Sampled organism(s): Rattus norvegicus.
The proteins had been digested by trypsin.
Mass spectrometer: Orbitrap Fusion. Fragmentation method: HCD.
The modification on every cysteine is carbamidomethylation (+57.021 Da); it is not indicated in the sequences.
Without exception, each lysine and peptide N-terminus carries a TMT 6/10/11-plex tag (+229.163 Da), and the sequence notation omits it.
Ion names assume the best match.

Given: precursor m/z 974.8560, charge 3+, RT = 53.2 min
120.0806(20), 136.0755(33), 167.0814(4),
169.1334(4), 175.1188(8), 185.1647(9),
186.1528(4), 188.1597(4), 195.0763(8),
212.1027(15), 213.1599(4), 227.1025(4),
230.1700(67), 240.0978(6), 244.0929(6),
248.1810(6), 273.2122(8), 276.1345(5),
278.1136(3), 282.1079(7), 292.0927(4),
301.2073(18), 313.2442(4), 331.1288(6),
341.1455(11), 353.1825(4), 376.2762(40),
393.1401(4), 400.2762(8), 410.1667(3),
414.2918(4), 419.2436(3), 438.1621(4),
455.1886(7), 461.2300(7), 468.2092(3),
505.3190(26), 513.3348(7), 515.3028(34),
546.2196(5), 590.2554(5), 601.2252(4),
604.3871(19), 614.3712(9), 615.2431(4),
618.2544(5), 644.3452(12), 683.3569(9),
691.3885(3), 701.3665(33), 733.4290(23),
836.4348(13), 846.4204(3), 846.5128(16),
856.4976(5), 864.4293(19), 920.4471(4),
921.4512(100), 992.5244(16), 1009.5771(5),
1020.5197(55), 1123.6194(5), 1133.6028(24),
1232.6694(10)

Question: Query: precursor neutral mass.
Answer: From (m/z − 1.00728) × 3 we get 2921.546 Da.

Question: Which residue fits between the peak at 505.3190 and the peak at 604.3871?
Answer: Peak-to-peak difference 99.0681; matches valine (V), residue mass 99.0684.

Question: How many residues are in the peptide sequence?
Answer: Residues: 22.

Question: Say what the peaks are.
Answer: 376.2762 [y1 +K], 505.3190 [y2 +E], 604.3871 [y3 +V], 733.4290 [y4 +E], 846.5128 [y5 +I], 1009.5771 [y6 +Y], 1123.6194 [y7 +N], 301.2073 [b1 +A], 400.2762 [b2 +V], 515.3028 [b3 +D], 644.3452 [b4 +E], 701.3665 [b5 +G], 864.4293 [b6 +Y], 921.4512 [b7 +G], 1020.5197 [b8 +V], 1133.6028 [b9 +I], 1232.6694 [b10 +V], 683.3569 [b5-H2O], 846.4204 [b6-H2O], 273.2122 [a1], 836.4348 [a6], 992.5244 [a8], 185.1647 [internal VI-CO], 212.1027 [internal NP], 213.1599 [internal VI], 244.0929 [internal NE], 278.1136 [internal NY], 341.1455 [internal PNE], 455.1886 [internal NPNE], 618.2544 [internal PNENY], 136.0755 [immonium Y], 230.1700 [tag ion]

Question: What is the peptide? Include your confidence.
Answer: {"AVDEGYGVIVLNPNENYIEVEK": "secure"}

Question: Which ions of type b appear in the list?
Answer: b1, b2, b3, b4, b5, b6, b7, b8, b9 and b10.

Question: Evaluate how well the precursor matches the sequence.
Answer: The calculated m/z comes out at 974.8549, for an error of +1.2 ppm.

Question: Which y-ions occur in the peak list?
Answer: y1, y2, y3, y4, y5, y6 and y7.

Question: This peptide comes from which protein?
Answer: ARB2 cotranscriptional regulator A (Arb2a, A0A1W2Q630), residues 187 to 208.